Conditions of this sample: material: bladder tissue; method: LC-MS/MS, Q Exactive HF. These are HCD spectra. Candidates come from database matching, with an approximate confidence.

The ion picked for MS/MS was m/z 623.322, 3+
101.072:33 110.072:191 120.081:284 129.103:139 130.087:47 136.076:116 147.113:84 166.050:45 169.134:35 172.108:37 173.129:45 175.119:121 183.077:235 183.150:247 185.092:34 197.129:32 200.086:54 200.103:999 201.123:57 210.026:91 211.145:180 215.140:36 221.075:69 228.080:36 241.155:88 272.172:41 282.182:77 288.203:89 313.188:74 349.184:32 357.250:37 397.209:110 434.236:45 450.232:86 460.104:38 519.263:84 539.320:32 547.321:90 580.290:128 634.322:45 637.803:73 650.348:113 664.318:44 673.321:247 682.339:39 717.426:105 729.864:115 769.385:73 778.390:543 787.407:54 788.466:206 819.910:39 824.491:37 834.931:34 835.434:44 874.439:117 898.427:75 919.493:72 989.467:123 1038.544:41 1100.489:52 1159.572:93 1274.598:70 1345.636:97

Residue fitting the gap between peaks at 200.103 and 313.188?
The match is leucine or isoleucine (L/I): gap 113.085, residue mass 113.084.

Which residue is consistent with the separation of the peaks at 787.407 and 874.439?
The distance between the peaks is 87.032, which fits the residue mass of serine (S), 87.032.

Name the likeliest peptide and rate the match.
AQIPLAN[Deamidated]GLDSHSITSSR
Estimated confidence: secure, 99%

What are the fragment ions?
y1: 175.119
y3: 349.184
y4: 450.232
y6: 650.348
y7: 787.407
y8: 874.439
y9: 989.467
y11: 1159.572
y11^2+: 580.290
y12: 1274.598
y12^2+: 637.803
y13: 1345.636
y13^2+: 673.321
y14^2+: 729.864
y15^2+: 778.390
y15^3+: 519.263
y16^2+: 834.931
b2: 200.103
b3: 313.188
y13-H2O^2+: 664.318
b2-NH3: 183.077
a2: 172.108
int. SI-CO: 173.129
int. IP-CO: 183.150
int. IT-H2O: 197.129
int. SI: 201.123
int. IP: 211.145
int. IT: 215.140
int. PLA: 282.182
int. PLAN[Deamidated]: 397.209
Q immonium: 101.072
H immonium: 110.072
y16^2+ 13C: 835.434